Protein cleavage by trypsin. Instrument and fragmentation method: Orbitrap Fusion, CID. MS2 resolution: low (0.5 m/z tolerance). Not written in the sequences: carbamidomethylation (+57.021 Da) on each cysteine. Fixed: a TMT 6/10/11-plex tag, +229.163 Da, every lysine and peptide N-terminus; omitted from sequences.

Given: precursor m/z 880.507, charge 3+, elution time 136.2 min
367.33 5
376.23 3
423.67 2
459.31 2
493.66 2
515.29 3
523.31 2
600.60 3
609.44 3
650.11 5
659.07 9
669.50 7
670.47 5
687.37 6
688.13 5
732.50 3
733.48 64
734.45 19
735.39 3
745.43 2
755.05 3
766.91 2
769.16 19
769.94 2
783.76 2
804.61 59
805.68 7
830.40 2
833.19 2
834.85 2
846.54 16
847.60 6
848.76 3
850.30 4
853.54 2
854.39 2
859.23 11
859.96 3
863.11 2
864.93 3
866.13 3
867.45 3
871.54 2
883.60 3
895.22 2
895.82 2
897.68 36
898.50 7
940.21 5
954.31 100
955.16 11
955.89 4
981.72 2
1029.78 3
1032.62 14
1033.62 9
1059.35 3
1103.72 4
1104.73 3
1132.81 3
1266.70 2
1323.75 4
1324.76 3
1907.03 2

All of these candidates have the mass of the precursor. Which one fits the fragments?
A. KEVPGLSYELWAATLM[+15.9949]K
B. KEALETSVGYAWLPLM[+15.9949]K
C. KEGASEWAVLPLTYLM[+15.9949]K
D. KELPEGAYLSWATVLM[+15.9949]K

Answer B: KEALETSVGYAWLPLM[+15.9949]K. Matched b and y fragment ions: 5 for A, 24 for B, 6 for C and 6 for D.

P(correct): 99%
Peak identities:
* 376.23 = y1
* 523.31 = y2
* 733.48 = y4
* 367.33 = y4^2
* 846.54 = y5
* 1032.62 = y6
* 1103.72 = y7
* 1266.70 = y8
* 1323.75 = y9
* 1029.78 = b5
* 515.29 = b5^2
* 609.44 = b7^2
* 659.07 = b8^2
* 687.37 = b9^2
* 769.16 = b10^2
* 804.61 = b11^2
* 897.68 = b12^2
* 1907.03 = b13
* 954.31 = b13^2
* 1059.35 = b15^2
* 1132.81 = b16^2
* 883.60 = b4-NH3
* 734.45 = y4 13C
* 847.60 = y5 13C
* 1033.62 = y6 13C
* 1104.73 = y7 13C
* 1324.76 = y9 13C